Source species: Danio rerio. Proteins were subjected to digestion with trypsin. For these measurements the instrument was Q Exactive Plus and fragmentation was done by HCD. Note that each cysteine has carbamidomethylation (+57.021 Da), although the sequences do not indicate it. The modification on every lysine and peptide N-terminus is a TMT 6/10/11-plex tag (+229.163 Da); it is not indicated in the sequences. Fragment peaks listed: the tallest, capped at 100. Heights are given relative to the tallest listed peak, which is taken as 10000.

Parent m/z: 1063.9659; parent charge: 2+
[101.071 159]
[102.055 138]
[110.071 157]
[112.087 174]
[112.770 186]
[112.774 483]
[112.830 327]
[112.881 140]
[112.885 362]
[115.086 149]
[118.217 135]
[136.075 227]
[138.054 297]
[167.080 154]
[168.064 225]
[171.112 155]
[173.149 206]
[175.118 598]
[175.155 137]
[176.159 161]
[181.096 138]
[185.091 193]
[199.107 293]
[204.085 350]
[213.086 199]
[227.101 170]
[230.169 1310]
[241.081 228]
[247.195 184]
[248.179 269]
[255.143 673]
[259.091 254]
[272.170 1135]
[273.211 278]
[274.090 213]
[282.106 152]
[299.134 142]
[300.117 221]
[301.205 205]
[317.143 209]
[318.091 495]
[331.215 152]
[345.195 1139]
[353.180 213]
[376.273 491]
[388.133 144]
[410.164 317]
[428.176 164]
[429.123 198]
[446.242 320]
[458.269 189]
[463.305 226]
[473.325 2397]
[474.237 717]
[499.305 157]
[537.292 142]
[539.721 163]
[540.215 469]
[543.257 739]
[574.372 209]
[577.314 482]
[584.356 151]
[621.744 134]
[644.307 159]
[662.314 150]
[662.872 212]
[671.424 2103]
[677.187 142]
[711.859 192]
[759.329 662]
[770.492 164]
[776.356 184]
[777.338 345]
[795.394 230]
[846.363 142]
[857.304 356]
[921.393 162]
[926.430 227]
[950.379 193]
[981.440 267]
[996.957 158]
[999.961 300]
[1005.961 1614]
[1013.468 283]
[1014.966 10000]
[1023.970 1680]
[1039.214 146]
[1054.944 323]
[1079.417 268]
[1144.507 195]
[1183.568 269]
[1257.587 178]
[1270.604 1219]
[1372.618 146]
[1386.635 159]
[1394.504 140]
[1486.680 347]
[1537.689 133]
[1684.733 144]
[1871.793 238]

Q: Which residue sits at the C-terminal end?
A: R = arginine.

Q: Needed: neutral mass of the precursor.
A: Subtract 1.00728 from the m/z and multiply the result by 2: 2125.917 Da.

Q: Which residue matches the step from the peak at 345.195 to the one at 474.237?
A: Observed 129.042, residue mass 129.043, matched to glutamate (E).

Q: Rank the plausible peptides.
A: DES[Phospho]TDSGLSMSSYSVPR [firm]

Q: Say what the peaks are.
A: E immonium 102.055, R-17 immonium 112.087, Y immonium 136.075, internal GL 171.112, y1 175.118, whole tag 230.169, y2-17 255.143, y2 272.170, b1 345.195, a2 446.242, y4 458.269, b2 474.237, b3-98 543.257, b4-98 644.307, b5-98 759.329, y7 795.394, b6-98 846.363, b5 857.304, y8 926.430, y9 1013.468, parent-98^2 1014.966, parent-18^2 1054.944, y11 1183.568, y12 1270.604, y14 1486.680, y16-98 1684.733

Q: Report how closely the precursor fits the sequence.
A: Against the calculated m/z of 1063.9612, the error is +4.4 ppm.